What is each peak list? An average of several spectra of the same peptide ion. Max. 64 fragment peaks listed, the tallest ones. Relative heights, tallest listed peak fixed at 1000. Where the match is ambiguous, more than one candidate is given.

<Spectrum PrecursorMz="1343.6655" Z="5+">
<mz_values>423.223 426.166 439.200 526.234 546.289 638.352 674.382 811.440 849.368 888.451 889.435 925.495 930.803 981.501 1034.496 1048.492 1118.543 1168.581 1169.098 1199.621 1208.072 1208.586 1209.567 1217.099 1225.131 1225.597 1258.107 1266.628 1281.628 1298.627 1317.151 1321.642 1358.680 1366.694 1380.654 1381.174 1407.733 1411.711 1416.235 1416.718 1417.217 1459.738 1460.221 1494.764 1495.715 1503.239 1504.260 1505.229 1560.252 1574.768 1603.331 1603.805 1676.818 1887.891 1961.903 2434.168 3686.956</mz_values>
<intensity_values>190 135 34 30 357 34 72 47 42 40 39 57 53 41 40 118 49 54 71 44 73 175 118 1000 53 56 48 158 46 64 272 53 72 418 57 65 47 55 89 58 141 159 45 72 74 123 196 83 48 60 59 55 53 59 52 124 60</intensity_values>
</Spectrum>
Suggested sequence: DYFPEPVTVSWNSGALTSGVHTFPAVLQ[+0.9840]SSGLYSLSSVVTVPSSSLGTQTYIC[+57.0215]NVNHKPSNTK - 45%; else DYFPEPVTVSWN[+0.9840]SGALTSGVHTFPAVLQSSGLYSLSSVVTVPSSSLGTQTYIC[+57.0215]NVNHKPSNTK - 40%
The doubt is over which residue is modified.
Identified fragments for the leading candidate: 423.223 is PEPV internal, 426.166 is b3, 546.289 is y5, 674.382 is y6, 811.440 is y7, 925.495 is y8, 981.501 is y17(2+), 1048.492 is b9, 1168.581 is y21(2+), 1169.098 is y21(2+)+i, 1208.072 is y22-18(2+), 1208.586 is y22-17(2+), 1217.099 is y22(2+), 1258.107 is y23-17(2+), 1266.628 is y23(2+), 1281.628 is y11-17, 1298.627 is y11, 1317.151 is y24(2+), 1321.642 is b11, 1366.694 is y25(2+), 1380.654 is b26(2+), 1381.174 is b26(2+)+i, 1407.733 is y26-17(2+), 1411.711 is y12, 1416.235 is y26(2+), 1416.718 is y26(2+)+i, 1417.217 is y26(2+)+2i, 1459.738 is y27(2+), 1460.221 is y27(2+)+i, 1494.764 is y28-17(2+), 1503.239 is y28(2+), 1574.768 is y13, 1603.331 is y30(2+), 1887.891 is y16-17, 1961.903 is y17

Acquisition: Fragmentation was done with HCD.